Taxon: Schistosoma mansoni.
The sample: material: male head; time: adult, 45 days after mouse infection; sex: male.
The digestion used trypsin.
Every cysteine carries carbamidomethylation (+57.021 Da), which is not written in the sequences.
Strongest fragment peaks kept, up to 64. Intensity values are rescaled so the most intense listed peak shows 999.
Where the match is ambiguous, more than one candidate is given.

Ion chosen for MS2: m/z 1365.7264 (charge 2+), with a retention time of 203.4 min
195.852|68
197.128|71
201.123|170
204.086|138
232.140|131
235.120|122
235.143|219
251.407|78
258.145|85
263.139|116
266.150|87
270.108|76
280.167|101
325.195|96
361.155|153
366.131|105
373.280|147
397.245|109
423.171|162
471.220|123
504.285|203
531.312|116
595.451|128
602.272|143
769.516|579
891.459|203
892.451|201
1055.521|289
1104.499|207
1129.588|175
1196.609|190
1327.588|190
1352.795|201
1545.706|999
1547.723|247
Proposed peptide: YVCSLLGDYPHLLLDSDPVSLLLK
ID confidence: possible, 60%
Other contenders: n/a
Ion assignments:
195.852|68 [?]
197.128|71 [?]
201.123|170 [?]
204.086|138 [?]
232.140|131 [?]
235.120|122 [?]
235.143|219 [a2]
251.407|78 [?]
258.145|85 [?]
263.139|116 [b2]
266.150|87 [?]
270.108|76 [?]
280.167|101 [?]
325.195|96 [?]
361.155|153 [?]
366.131|105 [?]
373.280|147 [y3]
397.245|109 [?]
423.171|162 [b3]
471.220|123 [?]
504.285|203 [?]
531.312|116 [?]
595.451|128 [?]
602.272|143 [?]
769.516|579 [y7]
891.459|203 [?]
892.451|201 [?]
1055.521|289 [?]
1104.499|207 [?]
1129.588|175 [?]
1196.609|190 [?]
1327.588|190 [?]
1352.795|201 [?]
1545.706|999 [?]
1547.723|247 [?]